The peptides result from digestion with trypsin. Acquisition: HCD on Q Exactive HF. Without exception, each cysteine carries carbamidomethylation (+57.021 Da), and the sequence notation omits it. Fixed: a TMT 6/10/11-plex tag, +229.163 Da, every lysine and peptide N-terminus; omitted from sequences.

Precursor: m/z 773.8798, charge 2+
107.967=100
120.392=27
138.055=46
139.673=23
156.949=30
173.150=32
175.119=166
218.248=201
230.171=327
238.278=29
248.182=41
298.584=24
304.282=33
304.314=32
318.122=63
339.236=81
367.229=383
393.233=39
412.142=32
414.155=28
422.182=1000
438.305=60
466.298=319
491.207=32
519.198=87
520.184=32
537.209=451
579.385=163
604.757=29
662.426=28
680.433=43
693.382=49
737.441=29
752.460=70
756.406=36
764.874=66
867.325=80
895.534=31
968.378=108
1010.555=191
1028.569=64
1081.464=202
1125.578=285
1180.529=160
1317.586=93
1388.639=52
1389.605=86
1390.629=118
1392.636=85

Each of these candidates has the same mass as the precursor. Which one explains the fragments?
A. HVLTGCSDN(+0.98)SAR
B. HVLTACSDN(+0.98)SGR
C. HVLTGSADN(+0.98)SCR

C
Ion types: b and y; matched: 10 for A, 9 for B and 14 for C.

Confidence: 99%
Fragment matches:
175.119: y1
230.171: tag ion
318.122: y2-NH3
339.236: a1
367.229: b1
422.182: y3
438.305: a2
466.298: b2
519.198: y4-H2O
520.184: y4-NH3
537.209: y4
579.385: b3
662.426: b4-H2O
680.433: b4
764.874: p-H2O 2+
867.325: y8
895.534: b7
968.378: y9
1010.555: b8
1081.464: y10
1125.578: b9
1180.529: y11